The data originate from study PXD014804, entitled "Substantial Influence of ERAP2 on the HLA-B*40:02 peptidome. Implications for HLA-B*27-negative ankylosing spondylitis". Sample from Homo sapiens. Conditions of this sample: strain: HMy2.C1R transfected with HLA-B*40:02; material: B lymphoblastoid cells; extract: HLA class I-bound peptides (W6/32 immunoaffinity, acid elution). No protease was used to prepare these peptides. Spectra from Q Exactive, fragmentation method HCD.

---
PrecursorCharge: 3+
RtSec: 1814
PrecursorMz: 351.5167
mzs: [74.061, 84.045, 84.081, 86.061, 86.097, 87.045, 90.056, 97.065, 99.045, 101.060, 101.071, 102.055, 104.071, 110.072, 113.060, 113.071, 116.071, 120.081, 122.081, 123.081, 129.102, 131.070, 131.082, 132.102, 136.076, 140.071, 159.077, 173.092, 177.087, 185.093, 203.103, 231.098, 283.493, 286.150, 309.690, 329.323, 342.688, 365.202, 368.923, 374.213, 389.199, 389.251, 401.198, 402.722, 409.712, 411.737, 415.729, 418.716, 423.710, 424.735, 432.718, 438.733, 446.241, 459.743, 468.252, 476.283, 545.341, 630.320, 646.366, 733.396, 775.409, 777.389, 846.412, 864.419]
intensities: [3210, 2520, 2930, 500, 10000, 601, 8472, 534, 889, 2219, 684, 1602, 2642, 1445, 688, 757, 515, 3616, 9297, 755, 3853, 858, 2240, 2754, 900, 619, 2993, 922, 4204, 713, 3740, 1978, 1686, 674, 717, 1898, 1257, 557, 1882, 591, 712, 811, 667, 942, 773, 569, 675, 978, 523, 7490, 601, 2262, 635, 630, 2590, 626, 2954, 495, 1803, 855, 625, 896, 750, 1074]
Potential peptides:
1) TEKRDFVSA (confident, 99%)
Molecular formula: C45H73N13O16; Calculated mass: 1051.5298 Da; Error: -1.5 ppm; Explained intensity: 34%; Species: Homo sapiens; Neutral mass: 1051.528 Da; Order not shown by the fragments: T1-E2, K3-D5
Explained peaks: y1 +A = 90.056, y2 +S = 177.087, b2 +TE = 231.098, b5 +KRD = 630.320, b6 +F = 777.389, b6++ = 389.199, b7++ +V = 438.733, y2-H2O = 159.077, y7-H2O++ = 402.722, a1 = 74.061, a2 = 203.103, imm(E-H2O) = 84.045, imm(K-NH3) = 84.081, imm(E) = 102.055, imm(F) = 120.081